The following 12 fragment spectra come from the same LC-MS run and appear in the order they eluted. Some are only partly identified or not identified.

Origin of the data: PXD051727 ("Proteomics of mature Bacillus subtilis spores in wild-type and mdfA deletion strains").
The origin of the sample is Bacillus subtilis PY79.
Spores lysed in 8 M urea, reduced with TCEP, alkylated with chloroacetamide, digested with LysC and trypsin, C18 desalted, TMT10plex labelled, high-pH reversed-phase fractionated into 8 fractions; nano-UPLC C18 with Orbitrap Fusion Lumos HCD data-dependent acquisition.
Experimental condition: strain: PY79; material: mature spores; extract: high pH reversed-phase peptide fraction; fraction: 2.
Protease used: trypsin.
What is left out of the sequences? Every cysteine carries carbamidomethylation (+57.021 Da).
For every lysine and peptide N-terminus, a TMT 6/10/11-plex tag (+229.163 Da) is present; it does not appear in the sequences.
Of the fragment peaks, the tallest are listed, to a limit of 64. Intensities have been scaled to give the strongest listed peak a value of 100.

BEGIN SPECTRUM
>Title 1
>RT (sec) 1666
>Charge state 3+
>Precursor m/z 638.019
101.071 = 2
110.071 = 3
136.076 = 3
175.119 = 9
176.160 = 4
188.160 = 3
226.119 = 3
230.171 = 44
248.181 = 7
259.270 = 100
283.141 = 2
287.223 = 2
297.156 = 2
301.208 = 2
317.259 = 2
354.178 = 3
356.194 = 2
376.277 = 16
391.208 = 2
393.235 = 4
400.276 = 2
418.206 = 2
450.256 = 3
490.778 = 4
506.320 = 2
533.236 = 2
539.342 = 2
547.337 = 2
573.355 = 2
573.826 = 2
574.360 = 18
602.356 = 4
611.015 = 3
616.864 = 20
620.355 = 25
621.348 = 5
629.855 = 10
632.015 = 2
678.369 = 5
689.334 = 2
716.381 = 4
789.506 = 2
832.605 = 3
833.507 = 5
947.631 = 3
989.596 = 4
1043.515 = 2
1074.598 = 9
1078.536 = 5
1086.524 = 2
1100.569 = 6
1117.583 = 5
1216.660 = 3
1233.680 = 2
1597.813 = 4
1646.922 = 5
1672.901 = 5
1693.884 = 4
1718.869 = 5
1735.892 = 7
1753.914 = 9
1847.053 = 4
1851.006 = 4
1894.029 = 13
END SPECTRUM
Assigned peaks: nothing assigned
Best match: no reliable match

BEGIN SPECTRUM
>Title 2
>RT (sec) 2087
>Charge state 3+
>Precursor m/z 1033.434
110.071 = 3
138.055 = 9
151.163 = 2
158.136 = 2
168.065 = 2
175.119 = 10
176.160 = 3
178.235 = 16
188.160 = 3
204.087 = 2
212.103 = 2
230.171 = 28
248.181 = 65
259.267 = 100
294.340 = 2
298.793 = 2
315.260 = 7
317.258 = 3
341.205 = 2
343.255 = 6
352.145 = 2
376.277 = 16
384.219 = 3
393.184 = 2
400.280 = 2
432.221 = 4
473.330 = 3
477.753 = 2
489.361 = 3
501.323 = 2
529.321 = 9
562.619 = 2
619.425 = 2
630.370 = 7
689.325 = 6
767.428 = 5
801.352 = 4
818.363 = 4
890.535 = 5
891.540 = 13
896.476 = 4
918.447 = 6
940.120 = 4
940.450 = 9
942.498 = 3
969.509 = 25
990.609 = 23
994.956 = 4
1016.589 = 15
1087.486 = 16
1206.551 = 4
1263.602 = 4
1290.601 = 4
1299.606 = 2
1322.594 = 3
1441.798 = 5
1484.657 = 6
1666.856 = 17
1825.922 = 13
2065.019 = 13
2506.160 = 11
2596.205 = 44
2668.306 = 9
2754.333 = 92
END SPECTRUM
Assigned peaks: nothing assigned
Best match: none found

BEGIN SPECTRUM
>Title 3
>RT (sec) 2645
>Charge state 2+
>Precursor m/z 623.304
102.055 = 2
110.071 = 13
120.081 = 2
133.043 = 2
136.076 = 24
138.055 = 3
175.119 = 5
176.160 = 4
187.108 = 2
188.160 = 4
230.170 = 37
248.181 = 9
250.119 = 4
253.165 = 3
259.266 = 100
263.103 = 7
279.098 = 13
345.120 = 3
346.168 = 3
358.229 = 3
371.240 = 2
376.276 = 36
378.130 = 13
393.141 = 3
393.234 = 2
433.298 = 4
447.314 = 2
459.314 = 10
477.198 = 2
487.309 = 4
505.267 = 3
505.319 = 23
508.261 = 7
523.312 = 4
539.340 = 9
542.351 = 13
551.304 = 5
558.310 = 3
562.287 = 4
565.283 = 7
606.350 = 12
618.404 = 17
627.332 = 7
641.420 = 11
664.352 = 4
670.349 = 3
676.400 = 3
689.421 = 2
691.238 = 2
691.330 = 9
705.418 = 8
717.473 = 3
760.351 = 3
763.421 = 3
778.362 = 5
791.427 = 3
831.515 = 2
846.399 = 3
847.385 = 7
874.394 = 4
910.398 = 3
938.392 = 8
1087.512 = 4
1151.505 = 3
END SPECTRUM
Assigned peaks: nothing assigned
Best match: unassigned

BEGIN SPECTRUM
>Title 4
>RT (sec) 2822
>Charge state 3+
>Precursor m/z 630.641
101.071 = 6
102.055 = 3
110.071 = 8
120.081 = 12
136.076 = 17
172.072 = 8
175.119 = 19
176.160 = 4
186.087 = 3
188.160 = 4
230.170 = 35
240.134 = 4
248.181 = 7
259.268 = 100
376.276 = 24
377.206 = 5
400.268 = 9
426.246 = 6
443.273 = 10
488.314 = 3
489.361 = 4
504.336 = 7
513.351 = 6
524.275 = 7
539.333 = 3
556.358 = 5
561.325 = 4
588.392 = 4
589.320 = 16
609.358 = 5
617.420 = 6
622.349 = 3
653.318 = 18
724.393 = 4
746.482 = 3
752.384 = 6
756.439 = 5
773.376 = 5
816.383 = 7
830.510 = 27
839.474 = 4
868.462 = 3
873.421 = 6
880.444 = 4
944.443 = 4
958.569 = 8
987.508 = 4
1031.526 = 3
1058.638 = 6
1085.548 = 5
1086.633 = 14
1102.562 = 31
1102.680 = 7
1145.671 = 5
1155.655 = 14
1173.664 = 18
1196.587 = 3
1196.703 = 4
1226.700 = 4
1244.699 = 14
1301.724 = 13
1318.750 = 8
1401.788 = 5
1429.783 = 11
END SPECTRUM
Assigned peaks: nothing assigned
Best match: unassigned

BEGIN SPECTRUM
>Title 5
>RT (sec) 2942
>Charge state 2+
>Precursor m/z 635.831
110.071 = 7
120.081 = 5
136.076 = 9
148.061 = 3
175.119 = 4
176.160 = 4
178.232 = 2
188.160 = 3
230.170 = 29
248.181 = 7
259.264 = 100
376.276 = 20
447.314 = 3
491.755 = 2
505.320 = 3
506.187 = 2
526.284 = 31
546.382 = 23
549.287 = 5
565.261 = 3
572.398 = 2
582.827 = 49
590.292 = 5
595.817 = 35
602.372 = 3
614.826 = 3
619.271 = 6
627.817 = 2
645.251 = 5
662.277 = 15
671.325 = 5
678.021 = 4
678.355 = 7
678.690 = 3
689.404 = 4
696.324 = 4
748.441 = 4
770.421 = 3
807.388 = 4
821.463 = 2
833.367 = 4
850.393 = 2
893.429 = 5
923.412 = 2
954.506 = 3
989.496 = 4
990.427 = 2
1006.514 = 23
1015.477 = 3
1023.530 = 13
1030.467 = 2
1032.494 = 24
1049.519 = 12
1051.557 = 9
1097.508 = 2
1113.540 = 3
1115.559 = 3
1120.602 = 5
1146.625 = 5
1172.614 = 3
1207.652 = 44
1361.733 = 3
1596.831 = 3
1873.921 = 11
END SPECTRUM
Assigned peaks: nothing assigned
Best match: no confident match

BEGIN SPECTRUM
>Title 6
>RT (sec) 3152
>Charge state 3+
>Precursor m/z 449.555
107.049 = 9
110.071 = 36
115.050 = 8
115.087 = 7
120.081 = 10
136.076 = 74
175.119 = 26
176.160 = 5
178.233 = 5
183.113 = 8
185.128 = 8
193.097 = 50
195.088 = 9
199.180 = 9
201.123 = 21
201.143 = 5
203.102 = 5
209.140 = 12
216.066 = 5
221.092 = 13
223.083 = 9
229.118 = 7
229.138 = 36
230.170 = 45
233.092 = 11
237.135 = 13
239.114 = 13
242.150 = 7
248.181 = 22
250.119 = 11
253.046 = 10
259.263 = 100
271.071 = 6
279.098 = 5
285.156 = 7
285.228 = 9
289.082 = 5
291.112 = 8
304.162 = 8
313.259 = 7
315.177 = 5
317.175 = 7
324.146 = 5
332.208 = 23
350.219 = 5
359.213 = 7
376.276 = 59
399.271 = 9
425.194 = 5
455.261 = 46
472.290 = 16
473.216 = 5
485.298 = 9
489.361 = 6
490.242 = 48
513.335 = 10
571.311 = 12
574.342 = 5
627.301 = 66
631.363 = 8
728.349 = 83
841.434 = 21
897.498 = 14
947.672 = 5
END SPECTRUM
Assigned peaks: nothing assigned
Best match: not identified

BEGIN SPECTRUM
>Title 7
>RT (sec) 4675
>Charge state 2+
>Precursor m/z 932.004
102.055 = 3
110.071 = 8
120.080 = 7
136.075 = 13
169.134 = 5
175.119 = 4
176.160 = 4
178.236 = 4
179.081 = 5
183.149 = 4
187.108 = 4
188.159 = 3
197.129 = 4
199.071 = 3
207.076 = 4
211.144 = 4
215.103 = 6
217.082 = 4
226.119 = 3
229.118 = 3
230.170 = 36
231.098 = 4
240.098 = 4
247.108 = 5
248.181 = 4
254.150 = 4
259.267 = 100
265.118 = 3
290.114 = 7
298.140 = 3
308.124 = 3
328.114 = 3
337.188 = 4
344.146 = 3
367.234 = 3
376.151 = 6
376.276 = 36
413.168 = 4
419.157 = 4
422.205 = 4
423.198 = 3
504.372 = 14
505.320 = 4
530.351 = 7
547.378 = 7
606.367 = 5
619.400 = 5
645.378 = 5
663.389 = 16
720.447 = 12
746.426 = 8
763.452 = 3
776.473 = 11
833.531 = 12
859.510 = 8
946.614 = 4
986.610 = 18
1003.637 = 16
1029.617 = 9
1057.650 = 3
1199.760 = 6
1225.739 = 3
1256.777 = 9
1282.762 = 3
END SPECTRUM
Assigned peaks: nothing assigned
Best match: no confident match

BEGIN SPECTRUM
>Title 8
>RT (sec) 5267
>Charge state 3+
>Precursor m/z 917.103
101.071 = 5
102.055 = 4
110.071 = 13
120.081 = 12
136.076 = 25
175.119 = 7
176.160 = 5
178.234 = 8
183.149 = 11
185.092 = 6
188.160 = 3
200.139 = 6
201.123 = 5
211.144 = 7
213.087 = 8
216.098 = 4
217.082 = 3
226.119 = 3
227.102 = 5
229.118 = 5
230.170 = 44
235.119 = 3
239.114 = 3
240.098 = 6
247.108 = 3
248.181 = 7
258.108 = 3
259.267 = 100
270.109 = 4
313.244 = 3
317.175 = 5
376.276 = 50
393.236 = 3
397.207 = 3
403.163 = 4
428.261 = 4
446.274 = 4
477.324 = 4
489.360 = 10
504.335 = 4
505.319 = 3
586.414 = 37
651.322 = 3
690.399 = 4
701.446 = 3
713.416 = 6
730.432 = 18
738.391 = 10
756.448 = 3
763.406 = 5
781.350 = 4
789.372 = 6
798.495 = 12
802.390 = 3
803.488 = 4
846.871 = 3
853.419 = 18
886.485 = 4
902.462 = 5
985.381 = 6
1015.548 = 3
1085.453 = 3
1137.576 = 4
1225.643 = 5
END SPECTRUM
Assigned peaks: nothing assigned
Best match: no peptide assigned

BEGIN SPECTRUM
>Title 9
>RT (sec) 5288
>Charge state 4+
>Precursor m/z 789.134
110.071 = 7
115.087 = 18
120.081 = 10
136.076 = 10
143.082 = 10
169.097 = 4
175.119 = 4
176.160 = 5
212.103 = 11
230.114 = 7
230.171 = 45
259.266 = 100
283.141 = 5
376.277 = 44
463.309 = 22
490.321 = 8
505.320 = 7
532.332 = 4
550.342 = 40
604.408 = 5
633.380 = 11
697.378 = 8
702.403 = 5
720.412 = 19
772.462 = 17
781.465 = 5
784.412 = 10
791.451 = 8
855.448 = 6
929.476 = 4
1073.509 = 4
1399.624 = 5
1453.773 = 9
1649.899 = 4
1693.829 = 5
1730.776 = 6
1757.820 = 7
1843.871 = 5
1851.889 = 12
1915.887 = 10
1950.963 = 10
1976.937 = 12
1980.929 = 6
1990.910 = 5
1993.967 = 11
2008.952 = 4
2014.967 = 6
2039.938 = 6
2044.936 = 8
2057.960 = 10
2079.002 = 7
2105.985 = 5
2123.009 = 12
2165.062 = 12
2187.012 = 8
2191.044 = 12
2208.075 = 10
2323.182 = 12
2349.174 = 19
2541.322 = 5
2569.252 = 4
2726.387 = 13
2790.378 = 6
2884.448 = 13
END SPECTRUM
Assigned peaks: nothing assigned
Best match: unknown

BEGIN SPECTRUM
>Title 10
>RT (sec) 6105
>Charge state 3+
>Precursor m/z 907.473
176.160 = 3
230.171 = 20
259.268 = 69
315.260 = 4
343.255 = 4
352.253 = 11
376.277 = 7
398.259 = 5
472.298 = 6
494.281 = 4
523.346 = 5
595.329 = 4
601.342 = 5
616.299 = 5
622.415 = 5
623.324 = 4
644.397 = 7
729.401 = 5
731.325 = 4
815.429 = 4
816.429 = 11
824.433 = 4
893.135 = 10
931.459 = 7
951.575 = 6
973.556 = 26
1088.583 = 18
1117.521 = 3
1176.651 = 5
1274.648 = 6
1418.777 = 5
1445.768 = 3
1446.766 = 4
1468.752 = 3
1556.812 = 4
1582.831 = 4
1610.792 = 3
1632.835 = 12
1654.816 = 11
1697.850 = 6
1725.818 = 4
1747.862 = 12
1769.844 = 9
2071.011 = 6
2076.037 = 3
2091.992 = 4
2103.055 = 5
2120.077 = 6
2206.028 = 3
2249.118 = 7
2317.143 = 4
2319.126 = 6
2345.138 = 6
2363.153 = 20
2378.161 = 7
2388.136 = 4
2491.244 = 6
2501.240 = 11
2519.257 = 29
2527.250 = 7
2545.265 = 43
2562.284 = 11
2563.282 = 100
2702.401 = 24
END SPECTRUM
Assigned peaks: 376.277 = y1, 523.346 = y2, 622.415 = y3, 951.575 = y6, 2249.118 = y18, 2378.161 = y19, 343.255 = b1, 472.298 = b2, 2345.138 = b19, 315.260 = a1, 2317.143 = a19, 230.171 = whole tag
Best match: IEGQT(+79.97)PSGVLEADYLSEVFK
Posterior probability: 20%
Other candidates: IEGQTPSGVLEADY(+79.97)LSEVFK - 5%
Localization is not certain.

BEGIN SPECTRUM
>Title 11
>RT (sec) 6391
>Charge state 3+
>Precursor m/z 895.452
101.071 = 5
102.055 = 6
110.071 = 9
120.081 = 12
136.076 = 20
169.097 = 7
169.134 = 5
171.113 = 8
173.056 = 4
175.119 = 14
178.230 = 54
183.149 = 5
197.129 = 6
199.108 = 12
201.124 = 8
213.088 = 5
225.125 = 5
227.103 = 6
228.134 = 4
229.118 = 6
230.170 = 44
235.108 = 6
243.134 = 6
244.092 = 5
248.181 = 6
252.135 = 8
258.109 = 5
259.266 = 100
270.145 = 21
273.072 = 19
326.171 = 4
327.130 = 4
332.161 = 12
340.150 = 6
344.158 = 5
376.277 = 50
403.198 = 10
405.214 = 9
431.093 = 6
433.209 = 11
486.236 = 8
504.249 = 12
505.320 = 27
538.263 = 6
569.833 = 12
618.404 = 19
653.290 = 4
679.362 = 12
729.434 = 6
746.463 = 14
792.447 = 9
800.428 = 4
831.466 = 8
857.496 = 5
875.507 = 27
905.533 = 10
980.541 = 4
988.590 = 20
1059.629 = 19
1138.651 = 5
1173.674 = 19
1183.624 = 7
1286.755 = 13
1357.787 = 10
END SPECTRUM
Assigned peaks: 376.277 = y1, 505.320 = y2, 618.404 = y3, 746.463 = y4, 875.507 = y5, 988.590 = y6, 1059.629 = y7, 1173.674 = y8, 1286.755 = y9, 1357.787 = y10, 729.434 = y4-NH3, 857.496 = y5-H2O, 332.161 = PAY internal, 403.198 = PAYA internal, 101.071 = imm(Q), 102.055 = imm(E), 136.076 = imm(Y), 230.170 = whole tag
Best match: GANDDIT(+79.97)PAYALNALEQIEK
Posterior probability: 85%
Other candidates: none found
Monoisotopic mass: 2683.3512 Da
Order taken from the database: G1-Y10

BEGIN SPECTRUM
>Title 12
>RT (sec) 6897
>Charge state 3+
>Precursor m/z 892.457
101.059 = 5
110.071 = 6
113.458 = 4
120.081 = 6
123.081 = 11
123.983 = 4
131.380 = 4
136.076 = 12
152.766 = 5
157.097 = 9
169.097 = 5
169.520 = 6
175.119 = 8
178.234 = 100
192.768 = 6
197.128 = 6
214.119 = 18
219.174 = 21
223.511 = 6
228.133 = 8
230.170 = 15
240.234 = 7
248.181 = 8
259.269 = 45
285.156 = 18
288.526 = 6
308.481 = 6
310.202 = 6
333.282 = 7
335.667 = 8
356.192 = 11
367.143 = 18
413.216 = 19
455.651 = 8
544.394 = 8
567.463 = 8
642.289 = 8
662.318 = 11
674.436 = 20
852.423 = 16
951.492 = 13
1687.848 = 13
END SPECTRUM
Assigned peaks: nothing assigned
Best match: no peptide assigned